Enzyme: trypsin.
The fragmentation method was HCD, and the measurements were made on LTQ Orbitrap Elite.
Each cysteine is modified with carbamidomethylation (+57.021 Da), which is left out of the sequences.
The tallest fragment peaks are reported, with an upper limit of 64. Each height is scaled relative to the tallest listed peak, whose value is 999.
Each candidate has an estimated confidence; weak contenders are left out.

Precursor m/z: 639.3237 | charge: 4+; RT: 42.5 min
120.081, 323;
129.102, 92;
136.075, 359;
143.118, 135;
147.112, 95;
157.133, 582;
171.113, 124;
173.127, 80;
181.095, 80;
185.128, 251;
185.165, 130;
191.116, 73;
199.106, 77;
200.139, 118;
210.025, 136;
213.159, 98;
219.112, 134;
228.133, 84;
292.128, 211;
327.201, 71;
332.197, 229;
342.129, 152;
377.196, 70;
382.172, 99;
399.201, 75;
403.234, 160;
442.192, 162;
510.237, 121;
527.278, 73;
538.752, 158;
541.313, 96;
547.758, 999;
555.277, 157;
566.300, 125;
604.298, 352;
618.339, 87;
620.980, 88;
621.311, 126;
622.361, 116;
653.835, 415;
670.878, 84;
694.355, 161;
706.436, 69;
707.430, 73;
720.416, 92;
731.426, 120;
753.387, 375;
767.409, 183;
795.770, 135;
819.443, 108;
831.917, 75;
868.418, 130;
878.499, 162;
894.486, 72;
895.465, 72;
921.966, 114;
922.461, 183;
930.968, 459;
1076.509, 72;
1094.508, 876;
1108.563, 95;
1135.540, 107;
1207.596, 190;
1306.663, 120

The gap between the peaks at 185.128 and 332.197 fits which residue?
The match is phenylalanine (F): gap 147.069, residue mass 147.068.

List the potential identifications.
1. ALFAYQPTENIVLPEDPDKEHK, 99%

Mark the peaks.
  547.758 y9++
  1094.508 y9
  157.133 a2
  930.968 y16++
  653.835 y11++
  753.387 y6
  136.075 imm(Y)
  604.298 y10++
  120.081 imm(F)
  185.128 b2
  332.197 b3
  292.128 internal YQ
  1207.596 y10
  767.409 y13++
  922.461 y16-NH3++
  442.192 internal PTEN
  694.355 b6
  403.234 b4
  538.752 y9-H2O++
  555.277 internal PTENI
  342.129 internal PED
  219.112 internal FA
  868.418 y7
  185.165 internal IV-CO
  621.311 y16+++ 13C
  566.300 b5
  171.113 internal PT-CO
  510.237 internal FAYQ
  1306.663 y11
  200.139 internal NI-CO
  921.966 y16-H2O++
  1135.540 b10
  213.159 internal IV
  541.313 y4
  147.112 y1
  129.102 y1-H2O
  620.980 y16+++
  228.133 internal NI
  181.095 internal PT-H2O
  199.106 internal PT
  831.917 y14++
  191.116 internal FA-CO
  1076.509 y9-H2O
  327.201 internal NIV
  377.196 y6++